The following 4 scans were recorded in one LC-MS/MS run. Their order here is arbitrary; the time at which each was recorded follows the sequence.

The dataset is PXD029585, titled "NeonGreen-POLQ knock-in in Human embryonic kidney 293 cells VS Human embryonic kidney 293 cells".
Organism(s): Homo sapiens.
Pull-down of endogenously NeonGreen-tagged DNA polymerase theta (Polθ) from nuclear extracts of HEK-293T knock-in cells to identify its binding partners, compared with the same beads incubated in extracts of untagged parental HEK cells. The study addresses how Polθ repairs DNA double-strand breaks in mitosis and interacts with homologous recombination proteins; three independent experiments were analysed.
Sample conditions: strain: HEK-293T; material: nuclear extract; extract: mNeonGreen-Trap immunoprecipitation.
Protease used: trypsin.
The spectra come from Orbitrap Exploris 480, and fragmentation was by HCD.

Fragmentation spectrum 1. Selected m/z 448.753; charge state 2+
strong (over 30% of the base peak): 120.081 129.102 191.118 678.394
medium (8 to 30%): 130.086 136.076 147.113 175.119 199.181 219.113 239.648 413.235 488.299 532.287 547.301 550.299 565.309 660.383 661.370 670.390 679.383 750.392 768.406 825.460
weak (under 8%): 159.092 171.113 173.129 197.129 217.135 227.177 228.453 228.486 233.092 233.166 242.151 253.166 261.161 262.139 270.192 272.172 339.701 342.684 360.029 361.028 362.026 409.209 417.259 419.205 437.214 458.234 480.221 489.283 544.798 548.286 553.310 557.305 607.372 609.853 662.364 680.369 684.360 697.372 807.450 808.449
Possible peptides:
1. AFIRFDK (confidence 0.99)
Matched peaks: imm(F) = 120.081; y1-H2O = 129.102; y1-NH3 = 130.086; y1 = 147.113; a2 = 191.118; b2 = 219.113; int(FI-CO) = 233.166; int(FI) = 261.161; y2 = 262.139; int(IR) = 270.192; y5²⁺ = 339.701; y3 = 409.209; y6²⁺ = 413.235; int(FIR) = 417.259; int(RFD) = 419.205; b4 = 488.299; int(IRFD) = 532.287; y4-H2O = 547.301; y4-NH3 = 548.286; y4 = 565.309; y5-H2O = 660.383; y5-NH3 = 661.370; y5 = 678.394; b6 = 750.392; y6-H2O = 807.450; y6 = 825.460
tR = 50.0 min

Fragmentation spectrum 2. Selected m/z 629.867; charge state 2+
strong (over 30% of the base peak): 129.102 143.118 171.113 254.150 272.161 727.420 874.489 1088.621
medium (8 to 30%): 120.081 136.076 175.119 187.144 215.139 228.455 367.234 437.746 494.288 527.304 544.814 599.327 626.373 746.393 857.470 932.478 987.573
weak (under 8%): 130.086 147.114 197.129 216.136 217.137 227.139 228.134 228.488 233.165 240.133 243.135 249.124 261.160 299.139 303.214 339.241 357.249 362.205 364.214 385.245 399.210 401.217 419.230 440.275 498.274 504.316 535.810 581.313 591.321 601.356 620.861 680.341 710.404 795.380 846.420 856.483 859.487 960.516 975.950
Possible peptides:
1. GITLFTVSHRK (confidence 0.99)
Matched peaks: imm(F) = 120.081; y1-H2O = 129.102; y1-NH3 = 130.086; a2 = 143.118; y1 = 147.114; b2 = 171.113; int(IT-CO) = 187.144; int(IT-H2O) = 197.129; int(IT) = 215.139; int(LF-CO) = 233.165; int(FT) = 249.124; b3-H2O = 254.150; int(LF) = 261.160; b3 = 272.161; y2 = 303.214; a4 = 357.249; int(TLF) = 362.205; y6²⁺ = 364.214; b4-H2O = 367.234; b4 = 385.245; y7²⁺ = 437.746; y3 = 440.275; y8²⁺ = 494.288; y4 = 527.304; y9-H2O²⁺ = 535.810; y9²⁺ = 544.814; y10²⁺ = 601.356; precursor-H2O²⁺ = 620.861; y5 = 626.373; y6 = 727.420; y7-H2O = 856.483; y7-NH3 = 857.470; y7 = 874.489; y8 = 987.573; y9 = 1088.621
tR = 43.3 min

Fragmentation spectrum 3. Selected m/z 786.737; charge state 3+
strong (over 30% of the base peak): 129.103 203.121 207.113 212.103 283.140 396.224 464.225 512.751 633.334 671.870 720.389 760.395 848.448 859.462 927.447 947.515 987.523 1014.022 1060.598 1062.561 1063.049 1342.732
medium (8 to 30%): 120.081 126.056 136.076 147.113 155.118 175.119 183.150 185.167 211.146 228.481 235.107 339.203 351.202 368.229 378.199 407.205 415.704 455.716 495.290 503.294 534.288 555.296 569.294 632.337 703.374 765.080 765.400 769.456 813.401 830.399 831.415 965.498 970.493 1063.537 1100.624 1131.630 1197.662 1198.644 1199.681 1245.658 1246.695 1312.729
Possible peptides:
1. SFPPPQGHAQNPLQVGAELQSR (confidence 0.99)
Matched peaks: imm(F) = 120.081; y1 = 175.119; a2 = 207.113; b2 = 235.107; int(PQG) = 283.140; int(PLQ) = 339.203; b8-H2O²⁺ = 415.704; int(PLQVG) = 495.290; y4 = 503.294; y5 = 632.337; y6 = 703.374; y13²⁺ = 720.389; y7 = 760.395; b8-H2O = 830.399; y8 = 859.462; y18²⁺ = 965.498; y9-NH3 = 970.493; y9 = 987.523; y19²⁺ = 1014.022; y20²⁺ = 1062.561; y11 = 1197.662
tR = 57.2 min

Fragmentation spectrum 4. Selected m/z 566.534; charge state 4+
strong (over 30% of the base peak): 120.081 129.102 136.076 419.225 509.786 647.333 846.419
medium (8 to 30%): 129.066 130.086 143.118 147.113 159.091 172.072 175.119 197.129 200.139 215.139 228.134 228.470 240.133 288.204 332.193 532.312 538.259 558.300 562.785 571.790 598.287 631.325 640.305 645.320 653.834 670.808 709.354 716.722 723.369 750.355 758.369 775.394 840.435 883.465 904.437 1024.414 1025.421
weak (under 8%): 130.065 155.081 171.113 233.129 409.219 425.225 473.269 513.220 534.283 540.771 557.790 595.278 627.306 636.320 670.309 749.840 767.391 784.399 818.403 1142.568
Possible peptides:
1. KSEKPLEN[+0.9840]GTGFQAQDISGQK (confidence 0.90)
Matched peaks: imm(F) = 120.081; y1-H2O = 129.102; y1-NH3 = 130.086; y1 = 147.113; b4-H2O²⁺ = 228.134; y3 = 332.193; y4 = 419.225; b4 = 473.269; y5 = 532.312; b11-H2O²⁺ = 562.785; b11²⁺ = 571.790; y12-H2O²⁺ = 631.325; b12-H2O²⁺ = 636.320; y12²⁺ = 640.305; b12²⁺ = 645.320; y6 = 647.333; b13²⁺ = 709.354; y7-NH3 = 758.369; y7 = 775.394; y8 = 846.419; b11 = 1142.568
tR = 37.8 min